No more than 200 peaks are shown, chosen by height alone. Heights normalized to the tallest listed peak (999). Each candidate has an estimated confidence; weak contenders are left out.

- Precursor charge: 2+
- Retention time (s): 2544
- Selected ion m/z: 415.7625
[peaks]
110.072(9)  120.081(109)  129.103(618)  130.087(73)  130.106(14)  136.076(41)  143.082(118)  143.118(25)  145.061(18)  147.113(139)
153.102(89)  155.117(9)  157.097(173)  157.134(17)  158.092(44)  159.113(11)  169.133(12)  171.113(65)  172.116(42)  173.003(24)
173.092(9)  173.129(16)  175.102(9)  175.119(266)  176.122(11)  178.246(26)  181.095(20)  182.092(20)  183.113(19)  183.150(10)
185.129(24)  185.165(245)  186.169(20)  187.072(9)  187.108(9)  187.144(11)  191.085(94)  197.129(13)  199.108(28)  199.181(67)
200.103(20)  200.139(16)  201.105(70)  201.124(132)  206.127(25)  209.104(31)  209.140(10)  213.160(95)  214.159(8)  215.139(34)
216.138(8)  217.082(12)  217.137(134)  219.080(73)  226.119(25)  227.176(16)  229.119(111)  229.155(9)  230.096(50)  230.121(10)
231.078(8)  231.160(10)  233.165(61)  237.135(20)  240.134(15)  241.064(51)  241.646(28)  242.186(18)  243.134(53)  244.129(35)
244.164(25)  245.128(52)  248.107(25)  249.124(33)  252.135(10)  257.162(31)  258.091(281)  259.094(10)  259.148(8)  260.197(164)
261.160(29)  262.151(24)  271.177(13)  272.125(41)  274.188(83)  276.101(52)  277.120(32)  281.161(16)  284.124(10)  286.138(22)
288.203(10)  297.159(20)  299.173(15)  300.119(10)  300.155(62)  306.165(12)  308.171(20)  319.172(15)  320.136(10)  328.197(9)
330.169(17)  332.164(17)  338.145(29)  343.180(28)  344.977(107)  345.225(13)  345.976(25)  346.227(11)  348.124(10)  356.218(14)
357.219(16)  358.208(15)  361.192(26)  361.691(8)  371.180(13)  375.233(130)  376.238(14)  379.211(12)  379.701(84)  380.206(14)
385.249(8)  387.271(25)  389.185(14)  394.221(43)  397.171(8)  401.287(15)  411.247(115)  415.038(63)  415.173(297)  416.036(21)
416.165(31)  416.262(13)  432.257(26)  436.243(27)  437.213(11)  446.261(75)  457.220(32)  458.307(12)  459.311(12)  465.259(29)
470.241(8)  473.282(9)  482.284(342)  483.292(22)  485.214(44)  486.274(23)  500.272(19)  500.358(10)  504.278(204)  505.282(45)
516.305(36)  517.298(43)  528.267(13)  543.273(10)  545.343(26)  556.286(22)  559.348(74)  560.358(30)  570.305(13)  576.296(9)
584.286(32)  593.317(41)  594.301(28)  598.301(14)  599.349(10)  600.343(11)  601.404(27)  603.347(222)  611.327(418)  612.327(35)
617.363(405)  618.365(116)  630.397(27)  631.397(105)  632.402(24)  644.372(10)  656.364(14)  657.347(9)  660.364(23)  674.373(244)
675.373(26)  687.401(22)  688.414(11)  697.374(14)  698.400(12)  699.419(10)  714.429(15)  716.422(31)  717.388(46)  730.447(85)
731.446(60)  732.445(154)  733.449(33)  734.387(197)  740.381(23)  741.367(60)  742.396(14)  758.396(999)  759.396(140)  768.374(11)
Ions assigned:
ion	m/z
y1-NH3	158.092
y1	175.119
y1 M+1	176.122
a2	185.165
a2 M+1	186.169
b2	213.160
y4-NH3^2+	244.129
y2-NH3	245.128
y2	262.151
y3-NH3	358.208
y3	375.233
y3 M+1	376.238
y4	504.278
y4 M+1	505.282
y5-H2O	599.349
y5	617.363
y5 M+1	618.365
y6	730.447
y6 M+1	731.446
Top hit: VLIEISR at M+1
Estimated probability: 0.90
Other contenders: none in contention
Modified residues: none | Formula: C37H68N10O11 | Calculated mass: 828.5069 Da | Intensity explained: 17% | Backbone bonds with an ion: 6 of 6 | Measured neutral mass: 829.510 Da (M+1 peak)
Another precursor seems to contribute: GVDLADIK/2 at m/z 415.73, with y1 147.113, b2 157.097, y2 260.197, b3 272.125, y4 446.261, y5 559.348, y6 674.373

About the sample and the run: Origin (species): Moorella thermoacetica ATCC 39073. Experimental condition: strain: ATCC 39073. The protease used was trypsin. Note that the data were acquired on Orbitrap Fusion Lumos with HCD fragmentation.